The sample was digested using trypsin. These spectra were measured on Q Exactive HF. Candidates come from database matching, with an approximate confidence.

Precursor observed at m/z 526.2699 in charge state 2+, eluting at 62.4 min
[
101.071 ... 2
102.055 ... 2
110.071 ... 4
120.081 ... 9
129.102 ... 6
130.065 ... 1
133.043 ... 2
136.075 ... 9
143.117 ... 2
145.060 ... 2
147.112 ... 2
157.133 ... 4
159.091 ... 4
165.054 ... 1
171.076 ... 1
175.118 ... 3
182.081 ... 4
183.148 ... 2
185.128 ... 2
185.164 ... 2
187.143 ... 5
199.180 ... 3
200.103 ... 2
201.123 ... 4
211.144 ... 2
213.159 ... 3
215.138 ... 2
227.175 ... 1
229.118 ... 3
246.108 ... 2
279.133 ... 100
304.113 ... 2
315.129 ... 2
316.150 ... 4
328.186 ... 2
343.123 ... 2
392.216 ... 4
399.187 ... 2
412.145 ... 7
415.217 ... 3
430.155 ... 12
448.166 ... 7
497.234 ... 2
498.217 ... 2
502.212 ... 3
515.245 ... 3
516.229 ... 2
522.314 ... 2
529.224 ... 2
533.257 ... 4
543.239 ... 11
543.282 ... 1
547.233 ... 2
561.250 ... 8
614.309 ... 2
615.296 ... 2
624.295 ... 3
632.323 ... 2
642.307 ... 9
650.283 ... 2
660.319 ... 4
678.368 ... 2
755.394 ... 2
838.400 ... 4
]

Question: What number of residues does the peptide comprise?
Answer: The peptide has 10 residues.

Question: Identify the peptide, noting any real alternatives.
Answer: SGTSDIVLPY
ID confidence: 99%
Other contenders: none close

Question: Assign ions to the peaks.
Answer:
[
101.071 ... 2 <?>
102.055 ... 2 <?>
110.071 ... 4 <?>
120.081 ... 9 <?>
129.102 ... 6 <?>
130.065 ... 1 <?>
133.043 ... 2 <?>
136.075 ... 9 <Y immonium>
143.117 ... 2 <?>
145.060 ... 2 <b2>
147.112 ... 2 <?>
157.133 ... 4 <?>
159.091 ... 4 <?>
165.054 ... 1 <?>
171.076 ... 1 <?>
175.118 ... 3 <?>
182.081 ... 4 <y1>
183.148 ... 2 <internal-LP-CO>
185.128 ... 2 <?>
185.164 ... 2 <internal-IV-CO>
187.143 ... 5 <?>
199.180 ... 3 <?>
200.103 ... 2 <?>
201.123 ... 4 <internal-DI-CO>
211.144 ... 2 <internal-LP>
213.159 ... 3 <internal-IV>
215.138 ... 2 <?>
227.175 ... 1 <?>
229.118 ... 3 <internal-DI>
246.108 ... 2 <b3>
279.133 ... 100 <y2>
304.113 ... 2 <internal-TSD>
315.129 ... 2 <b4-H2O>
316.150 ... 4 <internal-SDI>
328.186 ... 2 <internal-DIV>
343.123 ... 2 <?>
392.216 ... 4 <y3>
399.187 ... 2 <?>
412.145 ... 7 <?>
415.217 ... 3 <internal-SDIV>
430.155 ... 12 <b5-H2O>
448.166 ... 7 <b5>
497.234 ... 2 <?>
498.217 ... 2 <?>
502.212 ... 3 <?>
515.245 ... 3 <?>
516.229 ... 2 <?>
522.314 ... 2 <?>
529.224 ... 2 <?>
533.257 ... 4 <a6>
543.239 ... 11 <b6-H2O>
543.282 ... 1 <?>
547.233 ... 2 <?>
561.250 ... 8 <b6>
614.309 ... 2 <?>
615.296 ... 2 <?>
624.295 ... 3 <?>
632.323 ... 2 <a7>
642.307 ... 9 <b7-H2O>
650.283 ... 2 <?>
660.319 ... 4 <b7>
678.368 ... 2 <?>
755.394 ... 2 <b8-H2O>
838.400 ... 4 <?>
]

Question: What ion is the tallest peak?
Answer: mz=279.133; ion=y2; description=the last 2 residues (PY), charge 1+

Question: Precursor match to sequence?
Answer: The m/z calculates to 526.2689, so the error is +1.8 ppm.

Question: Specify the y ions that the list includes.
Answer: y1, y2 and y3.